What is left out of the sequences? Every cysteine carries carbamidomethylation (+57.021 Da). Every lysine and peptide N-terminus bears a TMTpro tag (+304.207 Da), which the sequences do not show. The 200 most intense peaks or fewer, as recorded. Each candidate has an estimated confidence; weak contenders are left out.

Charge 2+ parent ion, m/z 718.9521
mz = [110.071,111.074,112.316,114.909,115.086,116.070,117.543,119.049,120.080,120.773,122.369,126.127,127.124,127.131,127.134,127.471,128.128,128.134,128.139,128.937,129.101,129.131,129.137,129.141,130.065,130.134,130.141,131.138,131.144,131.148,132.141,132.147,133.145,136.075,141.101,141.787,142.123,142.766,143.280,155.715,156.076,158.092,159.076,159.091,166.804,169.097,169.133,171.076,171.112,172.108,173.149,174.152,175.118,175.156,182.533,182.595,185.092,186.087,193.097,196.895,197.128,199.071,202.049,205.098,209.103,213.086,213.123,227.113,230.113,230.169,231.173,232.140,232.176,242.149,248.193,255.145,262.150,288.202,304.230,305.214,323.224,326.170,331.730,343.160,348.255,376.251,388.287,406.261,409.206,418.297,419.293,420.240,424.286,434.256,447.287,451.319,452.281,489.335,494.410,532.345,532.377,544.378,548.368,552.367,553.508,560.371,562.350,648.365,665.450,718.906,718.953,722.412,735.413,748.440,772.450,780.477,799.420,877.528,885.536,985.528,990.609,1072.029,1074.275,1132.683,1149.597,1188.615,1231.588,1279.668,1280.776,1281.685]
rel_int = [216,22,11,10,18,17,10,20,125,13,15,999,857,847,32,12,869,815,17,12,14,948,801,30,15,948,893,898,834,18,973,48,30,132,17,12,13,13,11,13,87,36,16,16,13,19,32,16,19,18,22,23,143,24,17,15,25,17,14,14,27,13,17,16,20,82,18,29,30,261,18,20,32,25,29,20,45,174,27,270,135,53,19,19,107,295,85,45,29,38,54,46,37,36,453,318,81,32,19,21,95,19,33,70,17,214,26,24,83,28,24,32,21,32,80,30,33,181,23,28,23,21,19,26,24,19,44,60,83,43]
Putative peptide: AALPDLTK (99%)
Mods: only the fixed ones
Chemical formula: C53[13C]14H115N11[15N]4O18
Intensity explained: 79%
Bonds covered: 7 of 7
Source protein: DnaJ homolog subfamily C member 3 (Dnajc3, Q91YW3)
Organism: Mus musculus
Observed mass: 1435.890 Da
Order not shown by the fragments: none
Annotation: 126.127 reporter ion, 132.141 reporter ion, 129.131 reporter ion, 130.134 reporter ion, 131.138 reporter ion, 130.141 reporter ion, 128.128 reporter ion, 127.124 reporter ion, 127.131 reporter ion, 131.144 reporter ion, 128.134 reporter ion, 129.137 reporter ion, 447.287 b2+, 451.319 y1+, 376.251 b1+, 305.214 tag ion, 560.371 b3+, 877.528 y5+, 348.255 a1+, 532.377 a3+, 665.450 y3+, 772.450 b5+, 552.367 y2+, 419.293 a2+, 326.170 int. LPD, 132.147 reporter ion, 127.134 reporter ion, 780.477 y4+, 129.141 reporter ion, 133.145 reporter ion, 718.953 precursor++, 885.536 b6+, 990.609 y6+, 131.148 reporter ion, 128.139 reporter ion

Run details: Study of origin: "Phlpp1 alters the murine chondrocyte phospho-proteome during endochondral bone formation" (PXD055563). Sample species: Mus musculus. Experimental condition: material: chondrocytes; extract: total protein (unenriched); fraction: 11. Cleaved with trypsin. The instrument used was Orbitrap Fusion Lumos.